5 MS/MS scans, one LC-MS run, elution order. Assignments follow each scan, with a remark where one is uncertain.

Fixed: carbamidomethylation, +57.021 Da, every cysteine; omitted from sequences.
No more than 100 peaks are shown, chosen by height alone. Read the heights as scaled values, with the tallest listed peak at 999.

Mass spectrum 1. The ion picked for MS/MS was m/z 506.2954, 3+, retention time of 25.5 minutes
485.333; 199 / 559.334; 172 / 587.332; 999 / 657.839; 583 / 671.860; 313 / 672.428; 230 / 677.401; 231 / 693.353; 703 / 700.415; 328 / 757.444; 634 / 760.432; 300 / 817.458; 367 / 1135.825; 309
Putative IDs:
1) YGRPLLGCTIK[Methyl]PK | 35%
2) something unlisted | 65%
Peak labels: 587.332 [b5] | 757.444 [b7] | 817.458 [y7] | 700.415 [b6] | 760.432 [y6] | 677.401 [y12 2+] | 559.334 [a5]

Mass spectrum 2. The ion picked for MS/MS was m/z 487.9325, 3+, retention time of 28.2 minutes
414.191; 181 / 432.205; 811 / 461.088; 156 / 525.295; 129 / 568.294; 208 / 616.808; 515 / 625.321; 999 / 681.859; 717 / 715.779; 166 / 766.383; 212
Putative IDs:
1) VINALANPIDGRGK with an aluminium ion in place of three protons (+23.958 Da) (unlocalised) | 40%
2) something unlisted | 60%
Peak labels: 625.321 [y12 2+] | 432.205 [y8-NH3 2+] | 681.859 [y13 2+] | 616.808 [y12-NH3 2+] | 766.383 [y7] | 568.294 [y11 2+]

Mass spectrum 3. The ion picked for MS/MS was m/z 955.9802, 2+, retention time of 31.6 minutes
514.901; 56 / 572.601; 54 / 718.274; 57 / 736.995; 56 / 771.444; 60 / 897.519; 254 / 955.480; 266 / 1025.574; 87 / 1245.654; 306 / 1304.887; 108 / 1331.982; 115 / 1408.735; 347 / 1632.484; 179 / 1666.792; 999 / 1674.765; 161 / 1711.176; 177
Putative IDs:
1) AGEMLYGYQPLATRDPK as its M+1 isotope | 90%
Peak labels: 1666.792 [b15] | 1408.735 [y12] | 1245.654 [y11] | 955.480 [precursor 2+] | 897.519 [y8] | 1025.574 [y9]

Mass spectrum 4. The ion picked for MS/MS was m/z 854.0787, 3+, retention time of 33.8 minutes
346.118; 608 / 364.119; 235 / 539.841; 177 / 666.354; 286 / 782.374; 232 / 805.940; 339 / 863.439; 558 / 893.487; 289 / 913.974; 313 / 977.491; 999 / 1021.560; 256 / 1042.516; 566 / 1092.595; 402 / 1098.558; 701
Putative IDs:
1) ESM[Oxidation]LEEVDFNKEAQNIESFKR as its M+1 isotope | 90%
Peak labels: 977.491 [y16 2+] | 1098.558 [y18 2+] | 863.439 [y14 2+] | 1092.595 [y9] | 893.487 [y7] | 666.354 [y5] | 1021.560 [y8] | 364.119 [b3]

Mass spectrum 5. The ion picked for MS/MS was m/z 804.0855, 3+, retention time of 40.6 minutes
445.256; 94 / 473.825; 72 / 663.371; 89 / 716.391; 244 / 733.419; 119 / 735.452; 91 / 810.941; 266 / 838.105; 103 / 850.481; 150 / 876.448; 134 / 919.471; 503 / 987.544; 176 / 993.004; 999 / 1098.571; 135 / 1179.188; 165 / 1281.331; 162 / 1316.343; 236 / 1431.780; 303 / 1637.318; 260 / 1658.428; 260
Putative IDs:
1) DVPIFSMTSPSFLHDFAITKR as its M+1 isotope | 90%
Peak labels: 993.004 [y17 2+] | 919.471 [y16 2+] | 1431.780 [y12] | 716.391 [y12 2+] | 987.544 [y8] | 850.481 [y7] | 735.452 [y6]

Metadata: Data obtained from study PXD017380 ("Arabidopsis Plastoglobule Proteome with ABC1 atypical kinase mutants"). organism=Arabidopsis thaliana. Recorded for this sample: strain: Col-0; time: 2.5 weeks growth; medium: soil, 16 hour photoperiod. The protease used was trypsin. For these measurements the instrument was Q Exactive.